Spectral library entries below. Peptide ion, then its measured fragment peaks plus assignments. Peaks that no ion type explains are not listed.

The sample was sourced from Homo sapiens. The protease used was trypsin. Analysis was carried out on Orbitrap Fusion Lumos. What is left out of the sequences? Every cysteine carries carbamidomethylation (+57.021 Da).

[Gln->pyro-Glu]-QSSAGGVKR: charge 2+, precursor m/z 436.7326
175.119	280 [y1]
230.155	48 [y4++]
258.667	376 [y5++]
268.091	93 [b3-H2O]
286.105	198 [b3]
294.186	276 [y6++]
303.214	171 [y2]
337.702	293 [y7++]
339.132	50 [b4-H2O]
381.220	55 [y8++]
414.163	94 [b5]
427.727	108 [prec-H2O++]
459.303	268 [y4]
471.188	93 [b6]
499.300	85 [y5-NH3]
516.326	1000 [y5]
587.365	156 [y6]
674.400	65 [y7]
P(correct): 99%